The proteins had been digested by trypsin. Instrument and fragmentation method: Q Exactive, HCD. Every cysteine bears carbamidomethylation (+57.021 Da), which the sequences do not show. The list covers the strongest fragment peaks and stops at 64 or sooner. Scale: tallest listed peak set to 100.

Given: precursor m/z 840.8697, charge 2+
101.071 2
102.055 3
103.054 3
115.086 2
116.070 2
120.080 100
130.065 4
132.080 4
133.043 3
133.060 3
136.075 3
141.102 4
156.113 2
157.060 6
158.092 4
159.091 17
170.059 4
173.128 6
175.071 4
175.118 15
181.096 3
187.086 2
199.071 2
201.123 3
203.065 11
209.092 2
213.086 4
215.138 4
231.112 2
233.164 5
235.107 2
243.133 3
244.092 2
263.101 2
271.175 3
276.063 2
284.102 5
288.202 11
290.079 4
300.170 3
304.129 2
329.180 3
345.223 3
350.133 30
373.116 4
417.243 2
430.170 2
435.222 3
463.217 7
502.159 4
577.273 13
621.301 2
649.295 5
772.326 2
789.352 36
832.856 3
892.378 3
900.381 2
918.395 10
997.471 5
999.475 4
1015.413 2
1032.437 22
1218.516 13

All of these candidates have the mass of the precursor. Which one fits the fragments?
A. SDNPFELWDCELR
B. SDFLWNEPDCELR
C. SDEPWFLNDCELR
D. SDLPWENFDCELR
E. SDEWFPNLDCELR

Answer: B

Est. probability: 0.99
Ions assigned:
102.055,Imm-E
120.080,Imm-F
133.043,Imm-C(cam)
158.092,y1-NH3
159.091,Imm-W
175.071,a2
175.118,y1
203.065,b2
213.086,int. PD
215.138,int. EL-CO
235.107,int. DF-CO
243.133,int. EL
244.092,int. NE
263.101,int. DF
271.175,y2-NH3
276.063,int. DC
288.202,y2
290.079,int. CE
300.170,int. LW
350.133,b3
373.116,int. PDC
417.243,y3
430.170,int. WNE
435.222,a4
463.217,b4
502.159,int. EPDC
577.273,y4
621.301,a5
649.295,b5
772.326,y6-NH3
789.352,y6
892.378,b7
900.381,y7-H2O
918.395,y7
1015.413,y8-NH3
1032.437,y8
1218.516,y9